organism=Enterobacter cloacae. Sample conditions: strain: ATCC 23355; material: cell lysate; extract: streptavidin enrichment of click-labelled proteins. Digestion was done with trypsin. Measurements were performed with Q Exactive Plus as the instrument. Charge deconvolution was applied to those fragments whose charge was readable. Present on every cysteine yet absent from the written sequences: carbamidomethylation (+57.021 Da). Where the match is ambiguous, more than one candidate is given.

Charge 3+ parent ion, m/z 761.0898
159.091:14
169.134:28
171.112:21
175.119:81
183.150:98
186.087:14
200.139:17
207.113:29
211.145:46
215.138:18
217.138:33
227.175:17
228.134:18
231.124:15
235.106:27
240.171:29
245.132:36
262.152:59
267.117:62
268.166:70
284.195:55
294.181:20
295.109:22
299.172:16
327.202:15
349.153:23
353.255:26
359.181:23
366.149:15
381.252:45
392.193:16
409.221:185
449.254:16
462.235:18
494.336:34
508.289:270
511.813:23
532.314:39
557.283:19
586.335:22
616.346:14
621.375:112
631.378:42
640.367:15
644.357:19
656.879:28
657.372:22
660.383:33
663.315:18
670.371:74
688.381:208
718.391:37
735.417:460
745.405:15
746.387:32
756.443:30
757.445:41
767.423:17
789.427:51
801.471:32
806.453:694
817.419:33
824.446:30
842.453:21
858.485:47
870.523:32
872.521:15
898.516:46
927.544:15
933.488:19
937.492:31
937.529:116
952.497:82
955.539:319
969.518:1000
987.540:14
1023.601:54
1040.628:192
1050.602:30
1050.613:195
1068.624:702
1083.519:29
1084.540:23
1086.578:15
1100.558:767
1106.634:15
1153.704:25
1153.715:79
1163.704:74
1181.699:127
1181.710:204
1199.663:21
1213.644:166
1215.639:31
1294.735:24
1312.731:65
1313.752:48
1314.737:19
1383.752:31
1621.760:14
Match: [-17.0265]-QKHPTIPIGLLMYANLVFSR
Est. probability: 99%
Alternative assignments: n/a
Formula: C107H169N27O26S | Calculated monoisotopic mass: 2280.2453 Da | Error: +1.0 ppm | Bond coverage: 13 of 19 | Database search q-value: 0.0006 | From protein: Tryptophan synthase alpha chain (trpA, A0ABD0BYM1) | Taxon: Enterobacter cloacae | Measured neutral mass: 2280.248 Da
Identified fragments:
- 171.11: IG internal
- 175.12: y_1
- 183.15: IP-CO internal
- 186.09: AN internal
- 200.14: NL-CO internal
- 211.15: IP internal
- 215.14: TI internal
- 217.14: LM-CO internal
- 227.18: LL internal
- 228.13: NL internal
- 245.13: LM internal
- 262.15: y_2
- 267.12: MY-CO internal
- 268.17: PIG internal
- 295.11: MY internal
- 299.17: ANL internal
- 327.20: NLV internal
- 349.15: YAN internal
- 359.18: b_3-H2O
- 366.15: MYA internal
- 381.25: IPIG internal
- 392.19: y_3-NH3
- 409.22: y_3
- 449.25: HPTI internal
- 462.24: YANL internal
- 494.34: PIGLL internal
- 508.29: y_4
- 557.28: b_5-H2O
- 621.38: y_5
- 656.88: b_12^2+
- 660.38: a_6
- 670.37: b_6-H2O
- 688.38: b_6
- 718.39: y_6-NH3
- 735.42: y_6
- 767.42: b_7-H2O
- 789.43: y_7-NH3
- 806.45: y_7
- 870.52: a_8
- 898.52: b_8
- 927.54: a_9
- 937.53: b_9-H2O
- 952.50: y_8-NH3
- 955.54: b_9
- 969.52: y_8
- 1040.63: a_10
- 1050.61: b_10-H2O
- 1068.62: b_10
- 1100.56: y_9
- 1153.72: a_11
- 1163.70: b_11-H2O
- 1181.70: b_11
- 1213.64: y_10
- 1294.74: b_12-H2O
- 1383.75: y_12